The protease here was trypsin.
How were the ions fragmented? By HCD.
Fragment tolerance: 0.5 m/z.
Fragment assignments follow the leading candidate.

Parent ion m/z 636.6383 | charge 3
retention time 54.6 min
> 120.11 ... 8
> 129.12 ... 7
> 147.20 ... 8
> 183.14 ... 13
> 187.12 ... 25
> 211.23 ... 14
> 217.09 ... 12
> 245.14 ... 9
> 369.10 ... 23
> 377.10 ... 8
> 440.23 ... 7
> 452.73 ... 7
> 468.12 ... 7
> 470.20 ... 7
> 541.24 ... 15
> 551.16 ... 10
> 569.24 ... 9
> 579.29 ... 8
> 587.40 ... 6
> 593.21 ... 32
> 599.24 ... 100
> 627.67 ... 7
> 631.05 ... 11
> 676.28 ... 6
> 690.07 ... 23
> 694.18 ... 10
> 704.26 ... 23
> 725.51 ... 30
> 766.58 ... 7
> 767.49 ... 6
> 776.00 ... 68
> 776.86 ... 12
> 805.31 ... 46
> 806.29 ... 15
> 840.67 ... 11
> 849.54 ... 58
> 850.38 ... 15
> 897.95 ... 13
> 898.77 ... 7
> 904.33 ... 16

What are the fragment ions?
147.20 [y1 +K]; 377.10 [y3 +TE]; 579.29 [y5 +SD]; 694.18 [y6 +D]; 690.07 [y13++]; 725.51 [y14++ +A]; 776.00 [y15++ +T]; 849.54 [y16++ +F]; 897.95 [y17++ +P]; 599.24 [y17+++]; 211.23 [b2 +LP]; 587.40 [b6]; 766.58 [b15++]; 129.12 [y1-H2O]; 676.28 [y6-H2O]; 805.31 [y7-NH3]; 183.14 [a2]; 569.24 [b6-H2O or y10++]; 631.05 [prec-H2O+++]; 120.11 [F immonium]; 806.29 [y7-NH3 isotope]

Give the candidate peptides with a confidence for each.
LPFTAGANGEQKDSDTEK, probability 99%

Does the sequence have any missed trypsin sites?
Yes, 1; the enzyme did not cut after K12.

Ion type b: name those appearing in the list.
b2, b6 and b15.

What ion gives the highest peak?
m/z 599.24 is due to y17+++, that is, the last 17 residues (PFTAGANGEQKDSDTEK), charge 3+.

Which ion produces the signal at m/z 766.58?
Identity of m/z 766.58: b15++ - the first 15 residues (LPFTAGANGEQKDSD), charge 2+.